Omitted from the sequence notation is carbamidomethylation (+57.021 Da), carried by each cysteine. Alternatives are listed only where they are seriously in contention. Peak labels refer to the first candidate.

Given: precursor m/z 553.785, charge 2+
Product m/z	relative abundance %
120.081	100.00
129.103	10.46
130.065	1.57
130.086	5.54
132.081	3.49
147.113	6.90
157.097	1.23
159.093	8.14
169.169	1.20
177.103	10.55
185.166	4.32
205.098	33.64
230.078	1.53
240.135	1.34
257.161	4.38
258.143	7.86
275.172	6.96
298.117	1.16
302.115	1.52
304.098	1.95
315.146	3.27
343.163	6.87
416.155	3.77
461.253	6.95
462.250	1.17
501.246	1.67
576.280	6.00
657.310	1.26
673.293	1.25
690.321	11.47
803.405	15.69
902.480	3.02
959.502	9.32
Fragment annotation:
m/z 147.113: y1 +K
m/z 275.172: y2 +Q
m/z 461.253: y3 +W
m/z 576.280: y4 +D
m/z 690.321: y5 +N
m/z 803.405: y6 +L
m/z 902.480: y7 +V
m/z 959.502: y8 +G
m/z 205.098: b2 +FG
m/z 129.103: y1-H2O
m/z 130.086: y1-NH3
m/z 257.161: y2-H2O
m/z 258.143: y2-NH3
m/z 673.293: y5-NH3
m/z 177.103: a2
m/z 157.097: GV internal
m/z 230.078: ND internal
m/z 302.115: DW internal
m/z 315.146: WQ internal
m/z 343.163: LND internal
m/z 416.155: NDW internal
m/z 120.081: imm. F
m/z 159.093: imm. W
Leading candidate: FGVLNDWQK, firm, 99%
Modified residues: none; Molecular formula: C52H75N13O14; Calculated mass: 1105.5556 Da; Cleavages seen: 8 of 8; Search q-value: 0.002; From protein: Scleritin (I1VRM5); Termini: one end was not made by the enzyme; Order not shown by the fragments: none

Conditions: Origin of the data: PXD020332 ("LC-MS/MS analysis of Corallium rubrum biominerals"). Sample source (organism): Corallium rubrum. Sample details: material: sclerites; extract: insoluble organic matrix (acetic acid insoluble); setting: aquarium-cultured colonies, 18 °C seawater. Proteins were digested with trypsin. Spectrometer: Q Exactive HF.